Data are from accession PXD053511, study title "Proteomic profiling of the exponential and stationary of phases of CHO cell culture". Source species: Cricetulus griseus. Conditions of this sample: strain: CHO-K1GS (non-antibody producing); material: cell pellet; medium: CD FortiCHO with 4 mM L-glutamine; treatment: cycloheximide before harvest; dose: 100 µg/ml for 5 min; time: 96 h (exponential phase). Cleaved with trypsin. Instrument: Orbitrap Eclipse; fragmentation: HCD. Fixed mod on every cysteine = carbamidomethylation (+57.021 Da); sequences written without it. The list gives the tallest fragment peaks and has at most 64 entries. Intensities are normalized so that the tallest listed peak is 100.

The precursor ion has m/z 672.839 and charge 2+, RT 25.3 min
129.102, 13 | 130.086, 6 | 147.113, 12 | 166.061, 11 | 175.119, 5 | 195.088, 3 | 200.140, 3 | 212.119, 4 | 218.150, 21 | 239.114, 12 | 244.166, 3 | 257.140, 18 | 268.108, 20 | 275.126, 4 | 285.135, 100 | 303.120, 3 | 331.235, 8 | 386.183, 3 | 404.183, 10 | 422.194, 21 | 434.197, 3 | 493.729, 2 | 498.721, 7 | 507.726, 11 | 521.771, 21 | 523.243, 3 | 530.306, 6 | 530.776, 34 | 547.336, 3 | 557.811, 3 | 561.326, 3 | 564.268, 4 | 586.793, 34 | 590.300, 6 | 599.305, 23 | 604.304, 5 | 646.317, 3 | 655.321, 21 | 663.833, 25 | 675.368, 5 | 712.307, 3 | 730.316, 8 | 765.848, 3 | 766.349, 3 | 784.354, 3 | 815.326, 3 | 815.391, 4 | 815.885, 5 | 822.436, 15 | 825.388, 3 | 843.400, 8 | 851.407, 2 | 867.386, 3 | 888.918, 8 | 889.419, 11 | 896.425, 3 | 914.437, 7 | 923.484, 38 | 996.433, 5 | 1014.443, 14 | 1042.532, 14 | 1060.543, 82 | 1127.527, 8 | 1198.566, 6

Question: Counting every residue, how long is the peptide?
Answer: Number of residues: 11.

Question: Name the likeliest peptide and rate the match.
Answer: FHHTFNTEIAK (99%)

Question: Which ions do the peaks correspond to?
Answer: 129.102 (y1-H2O); 130.086 (y1-NH3); 147.113 (y1); 200.140 (y2-H2O); 218.150 (y2); 239.114 (int. HT); 257.140 (a2); 275.126 (int. HH); 285.135 (b2); 331.235 (y3); 386.183 (int. HTF); 404.183 (b3-H2O); 422.194 (b3); 434.197 (b7-H2O²⁺); 498.721 (b8-H2O²⁺); 507.726 (b8²⁺); 521.771 (y9-H2O²⁺); 523.243 (b4); 530.776 (y9²⁺); 561.326 (y5); 564.268 (b9²⁺); 590.300 (y10-H2O²⁺); 599.305 (y10²⁺); 663.833 (p-H2O²⁺); 675.368 (y6); 766.349 (b6-H2O); 784.354 (b6); 822.436 (y7); 867.386 (b7-H2O); 923.484 (y8); 996.433 (b8-H2O); 1014.443 (b8); 1042.532 (y9-H2O); 1060.543 (y9); 1127.527 (b9); 1198.566 (b10)

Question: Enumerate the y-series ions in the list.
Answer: y1, y2, y3, y5, y6, y7, y8, y9 and y10.

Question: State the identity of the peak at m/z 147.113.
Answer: m/z: 147.113 | Ion: y1 | Description: the last residue (K), charge 1+

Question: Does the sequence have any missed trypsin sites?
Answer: Missed sites: 0.